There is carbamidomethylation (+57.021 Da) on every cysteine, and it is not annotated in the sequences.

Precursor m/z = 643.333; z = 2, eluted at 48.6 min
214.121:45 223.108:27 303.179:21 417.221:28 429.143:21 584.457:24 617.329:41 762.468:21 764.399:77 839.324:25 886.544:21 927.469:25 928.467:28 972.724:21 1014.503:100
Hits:
- ASISYFK(lac)NQR | 90%
Modifications: lactylation on K7; Chemical formula: C57H88N16O18; Calculated monoisotopic mass: 1284.6462 Da; Backbone bonds with an ion: 6 of 9; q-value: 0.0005; Source protein: SWI/SNF-related matrix-associated actin-dependent regulator of chromatin subfamily A containing DEAD/H box 1 (SMARCAD1, Q9H4L7); Residues: 78-87; Observed mass: 1284.651 Da
Annotation:
y2 303.179
y3 417.221
y4 617.329
y5 764.399
y6 927.469
y7 1014.503
y6 isotope 928.467

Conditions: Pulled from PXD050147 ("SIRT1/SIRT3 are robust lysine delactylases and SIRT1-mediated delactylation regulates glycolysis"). organism=Homo sapiens. The sample: strain: HepG2; material: cells; health: hepatoblastoma; genotype: wild type; extract: lysine lactylation peptide enrichment (pan anti-Kla). The protease here was trypsin. Spectra from Q Exactive HF, fragmentation method HCD.